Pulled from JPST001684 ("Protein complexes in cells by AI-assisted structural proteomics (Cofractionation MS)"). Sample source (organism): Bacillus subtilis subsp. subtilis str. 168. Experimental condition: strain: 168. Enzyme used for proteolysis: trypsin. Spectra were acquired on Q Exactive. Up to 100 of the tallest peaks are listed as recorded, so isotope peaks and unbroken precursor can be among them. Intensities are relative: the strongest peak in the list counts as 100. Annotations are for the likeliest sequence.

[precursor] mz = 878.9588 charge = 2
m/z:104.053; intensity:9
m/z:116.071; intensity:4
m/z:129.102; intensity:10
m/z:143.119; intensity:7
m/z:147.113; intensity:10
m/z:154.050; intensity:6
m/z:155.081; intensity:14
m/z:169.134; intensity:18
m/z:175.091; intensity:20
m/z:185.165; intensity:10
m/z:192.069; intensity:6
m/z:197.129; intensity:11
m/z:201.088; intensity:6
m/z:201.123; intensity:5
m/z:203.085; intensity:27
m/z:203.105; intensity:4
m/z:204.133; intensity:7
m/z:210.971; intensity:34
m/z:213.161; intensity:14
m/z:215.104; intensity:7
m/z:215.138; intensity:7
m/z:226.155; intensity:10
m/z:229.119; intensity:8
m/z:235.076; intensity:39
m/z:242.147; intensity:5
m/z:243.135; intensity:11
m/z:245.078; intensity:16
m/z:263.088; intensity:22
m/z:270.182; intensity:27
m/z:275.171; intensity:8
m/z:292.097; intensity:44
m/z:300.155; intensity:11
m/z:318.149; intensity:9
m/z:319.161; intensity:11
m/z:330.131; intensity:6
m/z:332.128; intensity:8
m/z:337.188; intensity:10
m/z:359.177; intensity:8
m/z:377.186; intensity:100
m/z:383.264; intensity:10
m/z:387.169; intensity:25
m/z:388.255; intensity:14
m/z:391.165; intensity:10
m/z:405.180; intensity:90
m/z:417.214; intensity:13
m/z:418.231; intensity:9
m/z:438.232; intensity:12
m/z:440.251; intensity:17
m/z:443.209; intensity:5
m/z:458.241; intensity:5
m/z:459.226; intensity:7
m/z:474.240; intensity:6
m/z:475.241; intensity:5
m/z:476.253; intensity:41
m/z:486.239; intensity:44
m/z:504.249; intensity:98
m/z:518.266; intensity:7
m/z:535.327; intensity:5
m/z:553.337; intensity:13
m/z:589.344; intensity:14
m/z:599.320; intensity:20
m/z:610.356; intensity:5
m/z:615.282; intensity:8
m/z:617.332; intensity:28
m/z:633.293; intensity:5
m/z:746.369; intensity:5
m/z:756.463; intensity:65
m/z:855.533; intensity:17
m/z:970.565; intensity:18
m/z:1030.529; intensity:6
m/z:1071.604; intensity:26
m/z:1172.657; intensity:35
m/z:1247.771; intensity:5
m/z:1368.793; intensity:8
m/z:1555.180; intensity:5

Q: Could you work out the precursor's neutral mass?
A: Taking the proton mass 1.00728 off the m/z and then multiplying by 2 gives 1755.903 Da.

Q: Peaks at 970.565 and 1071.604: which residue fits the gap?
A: The peaks are 101.039 apart, matching threonine (T) with residue mass 101.048.

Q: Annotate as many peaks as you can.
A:
- y1, 147.113
- y2, 275.171
- y3, 388.255
- y7, 756.463
- y8, 855.533
- y9, 970.565
- y10, 1071.604
- y11, 1172.657
- y13, 1368.793
- b2, 203.085
- b3, 332.128
- y1-H2O, 129.102
- a2, 175.091
- internal PASILQ, 610.356
- imm. M, 104.053

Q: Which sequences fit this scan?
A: MAEGPVTTDVPASILQK
Estimated confidence: 0.99
Not ruled out: none found